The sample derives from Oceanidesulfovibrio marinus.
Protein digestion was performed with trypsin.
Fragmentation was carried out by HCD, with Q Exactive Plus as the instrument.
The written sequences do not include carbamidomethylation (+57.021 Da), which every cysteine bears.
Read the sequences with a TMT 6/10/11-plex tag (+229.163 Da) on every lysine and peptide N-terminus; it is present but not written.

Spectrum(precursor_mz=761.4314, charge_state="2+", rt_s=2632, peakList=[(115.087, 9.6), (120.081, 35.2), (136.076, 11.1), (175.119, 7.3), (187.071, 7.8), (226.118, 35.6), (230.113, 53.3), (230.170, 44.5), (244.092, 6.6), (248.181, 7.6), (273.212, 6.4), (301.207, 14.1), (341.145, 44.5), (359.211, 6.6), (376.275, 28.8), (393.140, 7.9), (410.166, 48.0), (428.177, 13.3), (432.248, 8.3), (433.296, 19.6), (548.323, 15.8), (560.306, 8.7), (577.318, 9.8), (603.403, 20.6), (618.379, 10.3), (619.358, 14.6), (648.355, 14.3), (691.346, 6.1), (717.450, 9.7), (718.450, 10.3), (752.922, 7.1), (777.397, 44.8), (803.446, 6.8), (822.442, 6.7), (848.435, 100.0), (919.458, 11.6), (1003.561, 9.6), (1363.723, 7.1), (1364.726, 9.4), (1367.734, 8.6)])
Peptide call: AMGAMLDNLK
Assignment confidence: probable
Also possible: none
Explained intensity: 21%
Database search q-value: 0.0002
Precursor neutral mass: 1520.848 Da
Order not fixed by the main ion series: G3-A4, L6-D7, N8-L9
Marked peaks: intact tag at 230.170, y1 at 376.275, y3 at 603.403, b1 at 301.207, b7 at 919.458, b4 at 560.306, b2 at 432.248, precursor-NH3 2+ at 752.922, a1 at 273.212, b5 at 691.346